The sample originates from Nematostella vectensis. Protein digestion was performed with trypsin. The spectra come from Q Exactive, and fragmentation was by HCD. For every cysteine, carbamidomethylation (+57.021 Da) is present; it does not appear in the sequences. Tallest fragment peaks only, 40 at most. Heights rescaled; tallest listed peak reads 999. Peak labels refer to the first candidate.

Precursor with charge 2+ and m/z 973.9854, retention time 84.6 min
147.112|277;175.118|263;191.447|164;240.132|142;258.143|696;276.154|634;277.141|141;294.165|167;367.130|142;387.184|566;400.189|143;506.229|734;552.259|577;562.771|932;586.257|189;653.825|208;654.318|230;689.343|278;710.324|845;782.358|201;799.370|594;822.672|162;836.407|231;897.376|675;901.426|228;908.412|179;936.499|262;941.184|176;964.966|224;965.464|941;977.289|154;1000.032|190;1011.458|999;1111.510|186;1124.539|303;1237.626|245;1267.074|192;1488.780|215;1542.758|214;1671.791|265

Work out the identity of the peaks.
147.112: y1, 258.143: y2-H2O, 276.154: y2, 277.141: b2-NH3, 294.165: b2, 387.184: y3-H2O, 506.229: b8^2, 552.259: y4, 562.771: b9^2, 653.825: b11-H2O^2, 654.318: b11-NH3^2, 689.343: b12-H2O^2, 710.324: y6, 782.358: b6-NH3, 799.370: b6, 836.407: b14^2, 936.499: y8, 964.966: precursor-H2O^2, 965.464: precursor-NH3^2, 1011.458: b8, 1124.539: b9, 1237.626: b10, 1542.758: b13, 1671.791: b14

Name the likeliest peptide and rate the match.
HRYEVNPDLISAFEEK (99%)

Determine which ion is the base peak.
The signal at m/z 1011.458 is annotated b8: the first 8 residues (HRYEVNPD), charge 1+.

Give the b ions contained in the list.
b2, b6, b8, b9, b10, b13 and b14.

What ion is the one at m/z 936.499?
The ion y8 gives the peak at m/z 936.499; it corresponds to the last 8 residues (LISAFEEK), charge 1+.